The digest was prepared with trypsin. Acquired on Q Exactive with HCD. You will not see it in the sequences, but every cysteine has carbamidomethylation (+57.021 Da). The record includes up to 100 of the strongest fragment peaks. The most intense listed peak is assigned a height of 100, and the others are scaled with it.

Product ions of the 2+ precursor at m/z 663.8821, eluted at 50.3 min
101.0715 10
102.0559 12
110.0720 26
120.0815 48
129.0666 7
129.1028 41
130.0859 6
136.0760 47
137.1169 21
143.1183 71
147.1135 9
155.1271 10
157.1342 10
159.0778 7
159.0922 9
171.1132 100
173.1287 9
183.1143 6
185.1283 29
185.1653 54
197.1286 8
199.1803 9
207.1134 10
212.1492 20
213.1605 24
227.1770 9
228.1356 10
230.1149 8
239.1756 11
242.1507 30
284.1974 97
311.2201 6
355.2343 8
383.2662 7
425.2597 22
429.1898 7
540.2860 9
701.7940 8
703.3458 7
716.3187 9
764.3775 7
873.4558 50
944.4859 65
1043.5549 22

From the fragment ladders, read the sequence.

The precursor at m/z 663.8821 with charge 2+ has a neutral mass of 1325.750 Da.

y series, C-terminal end first, starting from the mass of water plus a proton (19.018):
y1 155.1271: +136.1093 = K(+8.01)
y2 212.1492: +57.0221 = G
y3 311.2201: +99.0709 = V
y4 425.2597: +114.0396 = N
y5 540.2860: +115.0263 = D
y6 703.3458: +163.0598 = Y
y8 873.4558: +170.1100 = a gap that may be A + V, or G + L/I (this step gives no order)
y9 944.4859: +71.0301 = A
y10 1043.5549: +99.0690 = V
From the final y ion to the whole peptide (MH+): 283.20 = a gap (residues unknown)

b ions: N-terminus first, starting mass one proton (1.007):
b2 171.1132: +170.1059 = a gap that may be A + V, or G + L/I (this step gives no order)
b3 284.1974: +113.0842 = L/I
b4 383.2662: +99.0688 = V

Putting the steps together: {170.1059}LVA{170.1100}YDNVGK[Label:13C(6)15N(2)]. This is not a full sequence. L stands for leucine or isoleucine, which have the same mass.

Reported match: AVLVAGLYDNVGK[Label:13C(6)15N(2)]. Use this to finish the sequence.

The gap of 170.1059 is AV, calculated 170.106.
The gap of 170.1100 is GL, calculated 170.106.
The whole peptide comes to 1325.743 Da, against 1325.750 measured.

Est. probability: 0.99
Annotated peaks: int. AG-CO = 101.07, int. AG = 129.07, imm(Y) = 136.08, y1-H2O = 137.12, a2 = 143.12, y1 = 155.13, b2 = 171.11, int. VL-CO = 185.17, y2 = 212.15, int. VL = 213.16, int. VAG = 228.14, int. AGL = 242.15, b3 = 284.20, y3 = 311.22, b4 = 383.27, y4 = 425.26, y5 = 540.29, y6 = 703.35, y8 = 873.46, y9 = 944.49, y10 = 1043.55